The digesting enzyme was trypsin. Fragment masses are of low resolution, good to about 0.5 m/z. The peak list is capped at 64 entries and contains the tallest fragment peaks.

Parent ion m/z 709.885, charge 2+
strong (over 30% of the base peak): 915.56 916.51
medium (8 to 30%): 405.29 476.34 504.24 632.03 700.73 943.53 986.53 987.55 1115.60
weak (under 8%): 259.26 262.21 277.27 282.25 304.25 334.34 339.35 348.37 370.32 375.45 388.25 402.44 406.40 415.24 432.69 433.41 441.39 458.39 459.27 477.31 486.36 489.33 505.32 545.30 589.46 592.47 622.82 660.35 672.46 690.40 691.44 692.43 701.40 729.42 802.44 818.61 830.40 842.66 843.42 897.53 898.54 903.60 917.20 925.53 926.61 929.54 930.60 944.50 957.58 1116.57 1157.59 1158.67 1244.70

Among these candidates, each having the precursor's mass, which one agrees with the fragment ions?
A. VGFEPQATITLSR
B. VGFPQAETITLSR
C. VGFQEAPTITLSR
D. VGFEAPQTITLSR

Answer: D
Matching b and y ions: 16 for A, 14 for B, 16 for C and 20 for D.

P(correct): 99%
Interpreted peaks: 262.21 y2 | 375.45 y3 | 476.34 y4 | 589.46 y5 | 690.40 y6 | 818.61 y7 | 915.56 y8 | 986.53 y9 | 1115.60 y10 | 632.03 y11^2 | 660.35 y12^2 | 433.41 b4 | 504.24 b5 | 729.42 b7 | 830.40 b8 | 943.53 b9 | 1157.59 b11 | 415.24 b4-H2O | 486.36 b5-H2O | 925.53 b9-H2O | 405.29 a4 | 700.73 prec-H2O^2 | 477.31 y4 isotope | 505.32 b5 isotope | 916.51 y8 isotope | 926.61 b9-H2O isotope | 944.50 b9 isotope | 987.55 y9 isotope | 1116.57 y10 isotope | 1158.67 b11 isotope